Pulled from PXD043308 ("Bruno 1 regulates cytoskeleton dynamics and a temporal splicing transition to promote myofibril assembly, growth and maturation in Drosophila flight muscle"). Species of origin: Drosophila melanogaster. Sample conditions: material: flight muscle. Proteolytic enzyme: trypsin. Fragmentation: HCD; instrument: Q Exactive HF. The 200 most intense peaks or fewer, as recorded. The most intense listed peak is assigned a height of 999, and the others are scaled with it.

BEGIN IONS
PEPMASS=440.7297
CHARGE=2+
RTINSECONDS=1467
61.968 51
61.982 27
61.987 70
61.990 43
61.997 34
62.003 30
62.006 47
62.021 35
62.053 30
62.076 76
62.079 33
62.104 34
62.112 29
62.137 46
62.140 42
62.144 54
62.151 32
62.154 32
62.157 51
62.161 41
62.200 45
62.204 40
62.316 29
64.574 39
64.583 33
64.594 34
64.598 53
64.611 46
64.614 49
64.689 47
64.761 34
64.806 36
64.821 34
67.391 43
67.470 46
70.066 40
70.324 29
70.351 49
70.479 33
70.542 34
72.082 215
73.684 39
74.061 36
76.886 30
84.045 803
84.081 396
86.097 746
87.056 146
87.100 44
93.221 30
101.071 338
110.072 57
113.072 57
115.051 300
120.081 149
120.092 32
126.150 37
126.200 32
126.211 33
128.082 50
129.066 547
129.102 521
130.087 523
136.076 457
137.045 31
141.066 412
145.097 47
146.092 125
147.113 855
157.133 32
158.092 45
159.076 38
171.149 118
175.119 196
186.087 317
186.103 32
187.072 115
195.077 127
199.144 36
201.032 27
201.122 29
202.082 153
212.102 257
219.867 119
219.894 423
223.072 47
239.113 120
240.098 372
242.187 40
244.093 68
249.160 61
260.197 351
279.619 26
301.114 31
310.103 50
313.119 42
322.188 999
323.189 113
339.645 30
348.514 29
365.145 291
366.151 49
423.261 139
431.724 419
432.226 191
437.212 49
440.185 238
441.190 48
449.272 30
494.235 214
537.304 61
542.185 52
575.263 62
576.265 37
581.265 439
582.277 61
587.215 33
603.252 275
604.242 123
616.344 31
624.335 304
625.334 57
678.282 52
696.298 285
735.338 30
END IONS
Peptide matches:
1) QQSNYLK - almost certain
PTMs: none
Chemical formula: C38H61N11O13
Theoretical neutral mass: 879.4450 Da
Precursor error: -0.2 ppm
Measured neutral mass: 879.445 Da
Stretches of unproven order: none
Ions assigned:
- 147.11: y1
- 84.05: imm. Q-NH3
- 86.10: imm. L/I
- 130.09: y1-NH3
- 129.10: y1-H2O
- 136.08: imm. Y
- 431.72: prec-H2O²⁺
- 84.08: imm. K-NH3
- 240.10: b2-NH3
- 260.20: y2
- 101.07: a1
- 624.34: y5
- 365.15: internal-SNY
- 603.25: b5-H2O
- 432.23: prec-H2O²⁺ isotope
- 87.06: imm. N
- 423.26: y3
- 604.24: b5-NH3
- 239.11: b2-H2O
- 537.30: y4
- 625.33: y5 isotope
- 366.15: internal-SNY isotope
- 87.10: imm. L/I isotope
- 242.19: y2-H2O